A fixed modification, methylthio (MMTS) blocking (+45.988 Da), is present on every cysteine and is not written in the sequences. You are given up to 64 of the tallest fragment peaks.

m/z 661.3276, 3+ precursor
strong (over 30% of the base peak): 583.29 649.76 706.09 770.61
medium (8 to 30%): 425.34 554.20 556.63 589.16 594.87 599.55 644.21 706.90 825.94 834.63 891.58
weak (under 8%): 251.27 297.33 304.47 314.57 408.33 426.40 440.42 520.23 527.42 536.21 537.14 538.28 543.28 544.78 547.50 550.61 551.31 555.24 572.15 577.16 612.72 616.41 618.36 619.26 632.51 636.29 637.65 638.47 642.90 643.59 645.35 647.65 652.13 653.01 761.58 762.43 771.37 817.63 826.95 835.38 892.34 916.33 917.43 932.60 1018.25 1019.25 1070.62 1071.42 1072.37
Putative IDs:
#1 EANQEVNPALYELAQHR: 0.99
Mods: none; Chemical formula: C85H132N26O29; Theoretical neutral mass: 1980.9654 Da; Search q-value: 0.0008; Source protein: RNA helicase (BEMITA_LOCUS1770, A0A9P0G2I2); Protein's organism: Bemisia tabaci; Stretches of unproven order: E1-A2, V6-N7, P8-L10, Y11-R17
What each peak is: 916.33 y7, 599.55 y10++, 706.09 y12++, 770.61 y13++, 834.63 y14++, 556.63 y14+++, 891.58 y15++, 594.87 y15+++, 572.15 b5, 425.34 b4-H2O, 554.20 b5-H2O, 426.40 b4-H2O isotope

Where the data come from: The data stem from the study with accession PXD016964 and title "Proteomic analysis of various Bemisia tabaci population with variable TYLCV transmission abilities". Sample origin: Bemisia tabaci. Sample details: material: whole adult insects; medium: cotton seedlings. Protease for the digest: trypsin. Data acquired on LTQ Orbitrap Velos. The fragment scans are low resolution (about ±0.5 m/z).